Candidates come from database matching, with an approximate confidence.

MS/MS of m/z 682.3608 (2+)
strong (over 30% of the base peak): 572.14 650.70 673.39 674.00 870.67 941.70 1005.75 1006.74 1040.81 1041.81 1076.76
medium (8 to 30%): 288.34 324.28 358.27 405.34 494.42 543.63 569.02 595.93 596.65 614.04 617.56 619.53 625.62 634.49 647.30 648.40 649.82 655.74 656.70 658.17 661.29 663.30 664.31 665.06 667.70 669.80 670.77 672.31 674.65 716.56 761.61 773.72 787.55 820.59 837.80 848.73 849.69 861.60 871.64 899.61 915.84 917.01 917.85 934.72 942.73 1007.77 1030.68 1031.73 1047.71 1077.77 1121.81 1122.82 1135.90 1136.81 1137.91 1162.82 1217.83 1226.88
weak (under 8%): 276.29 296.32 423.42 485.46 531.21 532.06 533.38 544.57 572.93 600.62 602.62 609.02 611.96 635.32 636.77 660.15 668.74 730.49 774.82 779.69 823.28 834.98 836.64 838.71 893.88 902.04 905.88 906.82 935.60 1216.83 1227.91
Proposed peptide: HWVAPAGLEDLR
Estimated probability: 0.98
Alternatives: none
Elemental formula: C62H94N18O17
Error: +1.9 ppm
Explained intensity: 37%
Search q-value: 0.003
Precursor neutral mass: 1362.707 Da
Order not fixed by the main ion series: A6-D10, L11-R12
Assignments: [(288.34, "y2"), (296.32, "a2"), (324.28, "b2"), (405.34, "b3-H2O"), (423.42, "b3"), (494.42, "b4"), (614.04, "y11 2+"), (673.39, "prec-H2O 2+"), (773.72, "y7"), (774.82, "y7 isotope"), (870.67, "y8"), (871.64, "y8 isotope"), (941.70, "y9"), (942.73, "y9 isotope"), (1040.81, "y10"), (1041.81, "y10 isotope"), (1076.76, "b10"), (1077.77, "b10 isotope"), (1226.88, "y11"), (1227.91, "y11 isotope")]

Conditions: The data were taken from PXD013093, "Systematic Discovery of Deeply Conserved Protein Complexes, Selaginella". Species of origin: Selaginella moellendorffii. Experimental condition: run type: fraction series; material: green tissue; extract: native protein extract, size exclusion chromatography; fraction: SEC fraction 26. The protein sample was treated with trypsin for digestion. Run on Orbitrap Fusion Lumos. Fragments were measured at unit resolution, so match them within 0.5 m/z.